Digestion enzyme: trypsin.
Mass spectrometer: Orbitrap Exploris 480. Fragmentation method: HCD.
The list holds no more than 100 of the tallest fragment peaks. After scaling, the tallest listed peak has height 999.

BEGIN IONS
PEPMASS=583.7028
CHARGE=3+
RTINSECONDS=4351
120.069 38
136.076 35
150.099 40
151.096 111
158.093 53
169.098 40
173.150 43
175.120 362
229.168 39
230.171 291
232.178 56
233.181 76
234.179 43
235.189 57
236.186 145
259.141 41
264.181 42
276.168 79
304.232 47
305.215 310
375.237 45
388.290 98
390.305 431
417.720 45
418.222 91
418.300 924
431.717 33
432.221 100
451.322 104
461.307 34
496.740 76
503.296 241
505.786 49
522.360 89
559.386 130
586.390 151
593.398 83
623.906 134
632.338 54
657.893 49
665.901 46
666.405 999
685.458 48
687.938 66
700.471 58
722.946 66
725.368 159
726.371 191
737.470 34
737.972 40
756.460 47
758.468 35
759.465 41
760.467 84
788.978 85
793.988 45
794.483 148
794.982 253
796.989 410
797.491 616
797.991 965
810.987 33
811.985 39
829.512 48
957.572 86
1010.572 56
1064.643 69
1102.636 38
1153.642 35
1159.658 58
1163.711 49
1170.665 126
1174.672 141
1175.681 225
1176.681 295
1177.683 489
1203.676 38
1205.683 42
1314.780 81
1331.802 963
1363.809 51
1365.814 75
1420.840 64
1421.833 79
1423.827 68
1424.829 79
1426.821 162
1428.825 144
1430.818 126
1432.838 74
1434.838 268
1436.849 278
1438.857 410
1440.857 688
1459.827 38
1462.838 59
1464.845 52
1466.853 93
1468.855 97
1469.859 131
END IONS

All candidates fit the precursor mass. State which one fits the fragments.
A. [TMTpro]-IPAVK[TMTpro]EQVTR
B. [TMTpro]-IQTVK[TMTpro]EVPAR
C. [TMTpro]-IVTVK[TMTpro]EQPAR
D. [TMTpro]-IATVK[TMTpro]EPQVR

Answer: A ([TMTpro]-IPAVK[TMTpro]EQVTR).

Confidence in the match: high, 99%
Fragment matches: 175.12 -> y1 +R, 276.17 -> y2 +T, 375.24 -> y3 +V, 503.30 -> y4 +Q, 632.34 -> y5 +E, 1064.64 -> y6 +K[TMTpro], 1163.71 -> y7 +V, 1331.80 -> y9 +PA, 666.41 -> y9^2+, 418.30 -> b1 +[TMTpro]-I, 586.39 -> b3 +PA, 685.46 -> b4 +V, 559.39 -> b5^2+ +K[TMTpro], 623.91 -> b6^2+ +E, 687.94 -> b7^2+ +Q, 737.47 -> b8^2+ +V, 158.09 -> y1-NH3, 259.14 -> y2-NH3, 1314.78 -> y9-NH3, 657.89 -> y9-NH3^2+, 390.31 -> a1, 700.47 -> internal PAVK[TMTpro], 829.51 -> internal PAVK[TMTpro]E, 957.57 -> internal PAVK[TMTpro]EQ, 305.22 -> whole tag, 737.97 -> b8^2+ M+1